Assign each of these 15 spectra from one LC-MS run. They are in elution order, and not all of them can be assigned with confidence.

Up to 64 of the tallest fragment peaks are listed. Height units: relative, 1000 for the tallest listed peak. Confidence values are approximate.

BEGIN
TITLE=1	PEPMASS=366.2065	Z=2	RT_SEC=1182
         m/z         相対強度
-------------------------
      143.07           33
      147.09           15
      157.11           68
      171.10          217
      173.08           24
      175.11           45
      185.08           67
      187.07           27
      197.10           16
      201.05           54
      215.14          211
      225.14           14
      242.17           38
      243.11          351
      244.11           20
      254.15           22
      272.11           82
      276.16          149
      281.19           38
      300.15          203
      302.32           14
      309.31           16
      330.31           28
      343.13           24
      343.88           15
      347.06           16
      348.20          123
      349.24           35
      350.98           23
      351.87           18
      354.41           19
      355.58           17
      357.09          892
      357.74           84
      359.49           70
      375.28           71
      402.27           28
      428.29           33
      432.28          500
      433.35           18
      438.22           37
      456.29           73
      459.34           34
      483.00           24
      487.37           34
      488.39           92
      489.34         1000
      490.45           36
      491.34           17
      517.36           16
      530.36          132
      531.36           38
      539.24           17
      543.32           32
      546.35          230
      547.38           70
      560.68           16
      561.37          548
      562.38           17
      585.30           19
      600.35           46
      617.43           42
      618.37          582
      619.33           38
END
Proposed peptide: KNGGVEK
How sure: about even, 55%
Close rivals: NKGGVEK, less likely, 20%; LADGSIR, less likely, 10%
Observed mass: 730.398 Da
Peak assignments for the leading candidate:
489.34: y5
357.09: p-H2O^2+
432.28: y4
243.11: b2
215.14: a2
300.15: b3
276.16: y2
272.11: a3
456.29: b5
375.28: y3
438.22: b5-H2O
490.45: y5 13C
428.29: a5
433.35: y4 13C

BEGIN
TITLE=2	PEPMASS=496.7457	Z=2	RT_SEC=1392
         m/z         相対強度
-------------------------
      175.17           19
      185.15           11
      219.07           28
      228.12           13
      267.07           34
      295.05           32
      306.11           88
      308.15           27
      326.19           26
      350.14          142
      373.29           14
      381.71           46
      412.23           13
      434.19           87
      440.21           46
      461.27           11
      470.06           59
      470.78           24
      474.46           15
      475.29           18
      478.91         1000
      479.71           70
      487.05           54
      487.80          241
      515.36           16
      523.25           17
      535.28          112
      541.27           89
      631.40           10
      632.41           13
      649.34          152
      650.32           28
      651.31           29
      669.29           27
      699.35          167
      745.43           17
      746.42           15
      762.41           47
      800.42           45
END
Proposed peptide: ETINTQMR
How sure: almost certain, 99%
Precursor error: +1.2 ppm; Cleavages seen: 6 of 7; Protein: Regulator of protease activity HflC, stomatin/prohibitin superfamily (SAMN02745229_02980, A0A1M6AJH2); Position in protein: 135-142; Taxon: Butyrivibrio fibrisolvens; Observed mass: 991.477 Da
Peak assignments:
487.80: p-H2O^2+
649.34: y5
535.28: y4
541.27: b5-H2O
306.11: y2
434.19: y3
762.41: y6
440.21: b4-H2O
381.71: y6^2+
800.42: b7-H2O
650.32: y5 13C
669.29: b6-H2O
326.19: b3-H2O
175.17: y1

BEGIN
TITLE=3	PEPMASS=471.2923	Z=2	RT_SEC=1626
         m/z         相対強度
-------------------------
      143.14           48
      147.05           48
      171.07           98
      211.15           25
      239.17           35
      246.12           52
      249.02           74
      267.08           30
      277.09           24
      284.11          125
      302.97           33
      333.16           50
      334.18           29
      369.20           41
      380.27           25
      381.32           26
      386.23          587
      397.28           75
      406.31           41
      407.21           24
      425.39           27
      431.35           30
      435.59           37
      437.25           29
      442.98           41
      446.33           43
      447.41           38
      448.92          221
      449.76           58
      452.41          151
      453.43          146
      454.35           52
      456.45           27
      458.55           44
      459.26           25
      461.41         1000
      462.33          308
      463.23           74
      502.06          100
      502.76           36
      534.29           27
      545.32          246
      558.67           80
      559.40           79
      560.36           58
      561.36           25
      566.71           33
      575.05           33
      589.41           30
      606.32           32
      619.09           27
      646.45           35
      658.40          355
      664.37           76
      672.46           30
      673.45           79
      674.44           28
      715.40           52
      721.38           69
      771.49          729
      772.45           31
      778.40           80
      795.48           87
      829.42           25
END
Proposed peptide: AVLINQGVK
How sure: almost certain, 99%
Precursor error: -0.6 ppm; Cleavages seen: 6 of 8; Protein: Teichoic acid transport system ATP-binding protein (SAMN02745229_02742, A0A1M5ZVN3); Position in protein: 220-228; Taxon: Butyrivibrio fibrisolvens; Observed mass: 940.570 Da
Peak assignments:
771.49: y7
386.23: y7^2+
658.40: y6
545.32: y5
284.11: b3
171.07: b2
795.48: b8
778.40: b8-NH3
397.28: b4
246.12: y2
143.14: a2
147.05: y1
772.45: y7 13C
431.35: y4

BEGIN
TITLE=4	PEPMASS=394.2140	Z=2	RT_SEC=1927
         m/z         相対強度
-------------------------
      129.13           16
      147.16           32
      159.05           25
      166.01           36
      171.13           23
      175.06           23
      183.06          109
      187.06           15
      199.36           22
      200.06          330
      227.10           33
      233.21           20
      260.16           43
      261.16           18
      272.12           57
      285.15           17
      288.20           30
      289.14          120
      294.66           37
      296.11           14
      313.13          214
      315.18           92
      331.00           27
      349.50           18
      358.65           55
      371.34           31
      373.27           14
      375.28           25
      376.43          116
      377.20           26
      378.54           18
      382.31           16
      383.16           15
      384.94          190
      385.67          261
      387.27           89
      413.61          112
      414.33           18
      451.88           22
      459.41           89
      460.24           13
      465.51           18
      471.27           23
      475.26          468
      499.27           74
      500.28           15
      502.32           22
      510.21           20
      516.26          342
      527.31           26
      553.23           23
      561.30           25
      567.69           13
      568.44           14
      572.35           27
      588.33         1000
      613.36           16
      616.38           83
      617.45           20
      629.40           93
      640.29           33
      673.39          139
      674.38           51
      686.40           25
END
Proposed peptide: AQLWGGR
How sure: more likely than not, 70%
Observed mass: 786.413 Da
Peak assignments:
588.33: y5
475.26: y4
200.06: b2
313.13: b3
289.14: y3
183.06: b2-NH3
499.27: b4
272.12: y3-NH3
358.65: y6^2+
294.66: y5^2+
159.05: Imm-W
471.27: a4
175.06: y1
500.28: b4 13C

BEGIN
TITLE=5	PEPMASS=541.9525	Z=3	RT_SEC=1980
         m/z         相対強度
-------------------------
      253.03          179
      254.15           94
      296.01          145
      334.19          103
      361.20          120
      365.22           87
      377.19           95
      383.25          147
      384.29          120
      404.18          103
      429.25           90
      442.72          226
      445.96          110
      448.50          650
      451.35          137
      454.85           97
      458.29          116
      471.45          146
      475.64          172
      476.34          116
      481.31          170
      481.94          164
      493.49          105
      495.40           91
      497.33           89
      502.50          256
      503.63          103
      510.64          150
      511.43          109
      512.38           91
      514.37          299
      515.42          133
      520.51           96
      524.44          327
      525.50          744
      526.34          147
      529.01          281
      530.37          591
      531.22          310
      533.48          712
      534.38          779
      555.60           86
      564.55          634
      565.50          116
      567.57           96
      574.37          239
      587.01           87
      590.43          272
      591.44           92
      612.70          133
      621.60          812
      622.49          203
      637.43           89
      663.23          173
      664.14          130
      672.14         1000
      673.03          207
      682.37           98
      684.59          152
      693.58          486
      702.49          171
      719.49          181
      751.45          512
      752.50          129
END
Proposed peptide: (-17.03)-QAVTNADHTISSIKR
How sure: less likely, 35%
Observed mass: 1622.836 Da
Peak assignments:
672.14: y12^2+
621.60: y11^2+
448.50: y12^3+
564.55: y10^2+
529.01: y9^2+
590.43: y5
383.25: b4
471.45: y8^2+
591.44: y5 13C
497.33: b5
365.22: b4-H2O

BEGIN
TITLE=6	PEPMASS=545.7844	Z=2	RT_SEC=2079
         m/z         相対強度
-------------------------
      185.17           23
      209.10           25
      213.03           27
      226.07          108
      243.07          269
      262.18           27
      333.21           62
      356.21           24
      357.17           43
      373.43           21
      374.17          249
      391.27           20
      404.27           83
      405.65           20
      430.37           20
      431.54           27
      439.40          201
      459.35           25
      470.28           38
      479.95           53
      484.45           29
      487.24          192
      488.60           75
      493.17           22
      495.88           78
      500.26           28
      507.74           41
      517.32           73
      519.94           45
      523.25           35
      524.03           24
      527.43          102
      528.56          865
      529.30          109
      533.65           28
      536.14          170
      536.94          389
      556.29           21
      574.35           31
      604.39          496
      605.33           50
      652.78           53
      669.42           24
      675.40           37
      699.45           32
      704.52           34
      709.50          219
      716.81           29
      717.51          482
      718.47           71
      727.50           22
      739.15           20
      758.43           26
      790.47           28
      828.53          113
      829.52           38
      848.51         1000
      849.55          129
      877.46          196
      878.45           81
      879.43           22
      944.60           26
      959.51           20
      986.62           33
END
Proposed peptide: NQMISIAGEK
How sure: highly likely, 90%
Precursor error: +4.9 ppm; Cleavages seen: 7 of 9; Protein: GH3 auxin-responsive promoter (SAMN02745229_00128, A0A1M5PXN7); Position in protein: 426-435; Taxon: Butyrivibrio fibrisolvens; Observed mass: 1089.554 Da
Peak assignments:
848.51: y8
604.39: y6
717.51: y7
536.94: p-H2O^2+
243.07: b2
374.17: b3
487.24: b4
849.55: y8 13C
226.07: b2-NH3
404.27: y4
517.32: y5
718.47: y7 13C
333.21: y3
605.33: y6 13C
357.17: b3-NH3
470.28: b4-NH3
699.45: y7-H2O
574.35: b5
500.26: y5-NH3
758.43: b7
944.60: b9
459.35: a4
669.42: b6-H2O
356.21: b3-H2O
556.29: b5-H2O
959.51: y9-NH3

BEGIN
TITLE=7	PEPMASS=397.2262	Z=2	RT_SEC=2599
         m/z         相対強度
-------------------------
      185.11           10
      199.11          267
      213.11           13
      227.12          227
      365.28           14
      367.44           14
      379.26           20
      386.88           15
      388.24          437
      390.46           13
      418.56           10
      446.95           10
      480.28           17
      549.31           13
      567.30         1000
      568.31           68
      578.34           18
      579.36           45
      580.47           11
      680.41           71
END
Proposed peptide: LLSDAFK
How sure: highly likely, 90%
Precursor error: -0.4 ppm; Cleavages seen: 3 of 6; Observed mass: 792.438 Da
Peak assignments:
567.30: y5
388.24: p-H2O^2+
199.11: a2
227.12: b2
680.41: y6
568.31: y5 13C
365.28: y3

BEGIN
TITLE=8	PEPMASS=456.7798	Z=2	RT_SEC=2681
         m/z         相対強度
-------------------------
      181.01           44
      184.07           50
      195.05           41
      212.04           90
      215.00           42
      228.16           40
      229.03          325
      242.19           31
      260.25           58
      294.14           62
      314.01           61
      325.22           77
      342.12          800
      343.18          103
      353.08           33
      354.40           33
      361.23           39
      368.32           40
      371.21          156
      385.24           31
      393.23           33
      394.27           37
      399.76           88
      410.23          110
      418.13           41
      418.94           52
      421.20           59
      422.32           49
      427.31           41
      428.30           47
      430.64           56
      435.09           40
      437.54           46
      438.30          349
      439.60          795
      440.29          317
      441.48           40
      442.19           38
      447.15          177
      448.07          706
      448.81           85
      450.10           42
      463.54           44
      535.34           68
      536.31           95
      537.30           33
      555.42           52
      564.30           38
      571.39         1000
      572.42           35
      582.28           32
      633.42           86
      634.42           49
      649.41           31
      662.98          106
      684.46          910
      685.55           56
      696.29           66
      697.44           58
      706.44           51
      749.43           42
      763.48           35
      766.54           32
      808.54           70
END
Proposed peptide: NNLIPTLK
How sure: highly likely, 95%
Precursor error: +1.1 ppm; Cleavages seen: 6 of 7; Observed mass: 911.545 Da
Peak assignments:
571.39: y5
684.46: y6
342.12: b3
448.07: p-H2O^2+
229.03: b2
212.04: b2-NH3
399.76: y7^2+
325.22: b3-NH3
535.34: b5-NH3
260.25: y2
685.55: y6 13C
749.43: b7-NH3
361.23: y3
572.42: y5 13C
766.54: b7
242.19: y2-H2O

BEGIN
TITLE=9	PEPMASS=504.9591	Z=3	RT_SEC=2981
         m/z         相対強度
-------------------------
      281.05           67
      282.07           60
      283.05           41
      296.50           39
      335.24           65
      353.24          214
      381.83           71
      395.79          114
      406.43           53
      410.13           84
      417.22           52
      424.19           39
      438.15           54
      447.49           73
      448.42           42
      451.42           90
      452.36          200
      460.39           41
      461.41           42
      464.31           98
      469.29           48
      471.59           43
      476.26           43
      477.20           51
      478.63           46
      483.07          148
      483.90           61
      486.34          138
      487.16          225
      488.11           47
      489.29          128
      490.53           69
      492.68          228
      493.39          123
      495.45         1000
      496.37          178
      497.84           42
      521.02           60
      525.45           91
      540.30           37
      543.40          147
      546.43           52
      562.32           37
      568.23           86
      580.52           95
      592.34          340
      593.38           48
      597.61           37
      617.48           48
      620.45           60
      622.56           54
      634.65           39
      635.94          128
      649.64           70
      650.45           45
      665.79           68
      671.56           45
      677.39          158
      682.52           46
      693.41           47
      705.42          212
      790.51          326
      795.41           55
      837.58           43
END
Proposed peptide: none found
Observed mass: 1511.855 Da

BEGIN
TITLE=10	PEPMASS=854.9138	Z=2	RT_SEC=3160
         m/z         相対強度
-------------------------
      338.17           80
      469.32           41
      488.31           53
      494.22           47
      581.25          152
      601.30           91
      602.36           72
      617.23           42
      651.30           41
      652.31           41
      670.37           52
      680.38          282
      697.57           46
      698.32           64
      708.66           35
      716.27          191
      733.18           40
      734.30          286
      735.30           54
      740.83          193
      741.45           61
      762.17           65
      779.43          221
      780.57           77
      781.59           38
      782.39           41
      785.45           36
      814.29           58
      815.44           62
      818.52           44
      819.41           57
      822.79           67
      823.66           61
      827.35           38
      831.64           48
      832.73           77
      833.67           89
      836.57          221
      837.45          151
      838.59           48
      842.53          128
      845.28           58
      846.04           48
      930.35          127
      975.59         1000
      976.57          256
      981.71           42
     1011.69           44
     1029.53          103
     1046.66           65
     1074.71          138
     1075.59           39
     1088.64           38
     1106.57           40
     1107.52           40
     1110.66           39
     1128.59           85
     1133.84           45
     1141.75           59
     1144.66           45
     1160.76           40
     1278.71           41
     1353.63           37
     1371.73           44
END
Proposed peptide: unidentified
Observed mass: 1707.813 Da

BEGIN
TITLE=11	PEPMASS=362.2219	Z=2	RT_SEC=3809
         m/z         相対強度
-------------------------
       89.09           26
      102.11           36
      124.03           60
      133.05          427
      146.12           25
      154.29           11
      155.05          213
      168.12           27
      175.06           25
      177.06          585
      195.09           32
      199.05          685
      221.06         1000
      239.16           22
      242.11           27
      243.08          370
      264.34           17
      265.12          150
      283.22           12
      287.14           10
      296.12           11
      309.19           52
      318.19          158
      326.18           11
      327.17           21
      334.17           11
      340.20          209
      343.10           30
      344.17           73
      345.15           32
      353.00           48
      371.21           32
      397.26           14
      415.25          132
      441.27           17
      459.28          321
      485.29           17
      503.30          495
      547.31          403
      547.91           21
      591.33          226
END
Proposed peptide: unidentified
Observed mass: 722.429 Da

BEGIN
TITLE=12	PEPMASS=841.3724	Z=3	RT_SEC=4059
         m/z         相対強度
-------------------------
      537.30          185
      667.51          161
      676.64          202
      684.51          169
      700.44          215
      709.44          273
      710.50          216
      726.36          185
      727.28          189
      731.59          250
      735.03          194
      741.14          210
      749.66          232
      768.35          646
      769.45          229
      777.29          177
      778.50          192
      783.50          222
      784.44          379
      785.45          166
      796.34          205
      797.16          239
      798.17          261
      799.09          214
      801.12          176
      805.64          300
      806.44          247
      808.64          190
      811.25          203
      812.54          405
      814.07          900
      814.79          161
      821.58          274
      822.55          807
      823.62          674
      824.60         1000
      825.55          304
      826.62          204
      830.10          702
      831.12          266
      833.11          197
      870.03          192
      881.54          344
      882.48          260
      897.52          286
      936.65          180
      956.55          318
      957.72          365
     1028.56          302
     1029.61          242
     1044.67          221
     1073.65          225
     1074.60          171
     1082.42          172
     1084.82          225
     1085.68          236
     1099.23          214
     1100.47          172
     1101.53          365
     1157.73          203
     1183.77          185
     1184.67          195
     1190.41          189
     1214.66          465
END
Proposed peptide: unknown
Observed mass: 2521.095 Da

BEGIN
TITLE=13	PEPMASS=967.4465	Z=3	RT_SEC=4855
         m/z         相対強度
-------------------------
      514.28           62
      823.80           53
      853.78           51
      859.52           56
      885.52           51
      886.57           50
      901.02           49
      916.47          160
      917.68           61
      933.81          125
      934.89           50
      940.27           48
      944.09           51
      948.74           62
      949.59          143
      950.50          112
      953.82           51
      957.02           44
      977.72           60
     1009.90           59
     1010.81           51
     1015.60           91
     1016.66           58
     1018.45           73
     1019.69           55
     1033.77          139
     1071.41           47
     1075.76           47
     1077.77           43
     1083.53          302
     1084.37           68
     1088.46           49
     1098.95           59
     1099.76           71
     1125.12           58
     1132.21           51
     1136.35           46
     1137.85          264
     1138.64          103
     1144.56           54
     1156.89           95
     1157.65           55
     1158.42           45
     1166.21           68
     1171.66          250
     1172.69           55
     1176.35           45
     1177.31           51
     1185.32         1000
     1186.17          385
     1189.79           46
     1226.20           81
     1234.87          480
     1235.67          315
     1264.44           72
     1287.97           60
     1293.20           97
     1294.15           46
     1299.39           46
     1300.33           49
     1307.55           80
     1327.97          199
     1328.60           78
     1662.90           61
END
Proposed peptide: DMGEVGDMLSGLVTELKDFDVDEEEK
How sure: highly likely, 90%
Precursor error: +6.4 ppm; Cleavages seen: 8 of 25; Protein: Uncharacterized conserved protein YaaN involved in tellurite resistance (SAMN02745229_02829, A0A1M5ZYL4); Position in protein: 100-125; Taxon: Butyrivibrio fibrisolvens; Observed mass: 2899.318 Da
Peak assignments:
1185.32: y21^2+
1234.87: y22^2+
1327.97: y24^2+
1033.77: y18^2+
933.81: y16^2+
1156.89: y20^2+
514.28: b5-H2O
1098.95: y19^2+
1299.39: y23^2+

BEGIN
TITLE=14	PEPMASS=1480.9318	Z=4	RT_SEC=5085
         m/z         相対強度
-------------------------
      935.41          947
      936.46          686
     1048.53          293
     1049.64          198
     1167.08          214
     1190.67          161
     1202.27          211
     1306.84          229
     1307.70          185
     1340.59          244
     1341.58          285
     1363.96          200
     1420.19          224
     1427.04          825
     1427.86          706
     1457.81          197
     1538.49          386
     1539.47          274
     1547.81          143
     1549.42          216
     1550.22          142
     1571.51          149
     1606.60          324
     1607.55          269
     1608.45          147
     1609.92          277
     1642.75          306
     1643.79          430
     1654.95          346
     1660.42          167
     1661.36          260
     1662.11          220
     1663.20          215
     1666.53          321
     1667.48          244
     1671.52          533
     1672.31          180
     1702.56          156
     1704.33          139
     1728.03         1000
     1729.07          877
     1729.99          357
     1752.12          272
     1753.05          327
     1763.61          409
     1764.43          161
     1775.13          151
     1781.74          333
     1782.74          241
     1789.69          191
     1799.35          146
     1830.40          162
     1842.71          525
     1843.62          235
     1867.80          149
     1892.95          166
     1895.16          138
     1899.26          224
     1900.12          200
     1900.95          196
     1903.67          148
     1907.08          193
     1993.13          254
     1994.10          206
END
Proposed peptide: no confident match
Observed mass: 5919.698 Da

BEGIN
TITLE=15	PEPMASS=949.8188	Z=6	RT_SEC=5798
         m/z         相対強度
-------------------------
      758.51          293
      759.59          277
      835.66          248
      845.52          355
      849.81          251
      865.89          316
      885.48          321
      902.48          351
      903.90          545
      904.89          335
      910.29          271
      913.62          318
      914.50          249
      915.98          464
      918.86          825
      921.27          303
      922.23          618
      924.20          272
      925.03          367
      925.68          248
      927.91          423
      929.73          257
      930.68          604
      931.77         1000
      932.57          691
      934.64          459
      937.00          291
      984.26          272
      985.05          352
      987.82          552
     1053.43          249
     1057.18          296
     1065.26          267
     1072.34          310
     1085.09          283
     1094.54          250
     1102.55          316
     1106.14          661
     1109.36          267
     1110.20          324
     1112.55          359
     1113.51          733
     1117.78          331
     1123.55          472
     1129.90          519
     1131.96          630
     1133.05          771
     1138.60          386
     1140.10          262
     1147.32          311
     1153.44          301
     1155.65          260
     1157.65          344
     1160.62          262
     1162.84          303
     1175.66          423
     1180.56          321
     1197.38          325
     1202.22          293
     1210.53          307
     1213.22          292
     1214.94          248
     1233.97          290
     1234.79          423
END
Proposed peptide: unassigned
Observed mass: 5692.869 Da

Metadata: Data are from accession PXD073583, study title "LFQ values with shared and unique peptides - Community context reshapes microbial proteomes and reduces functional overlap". Recorded for this sample: medium: YCFA medium. The peptides result from digestion with trypsin. Fragmentation: CID. Fragments were measured at unit resolution, so match them within 0.5 m/z.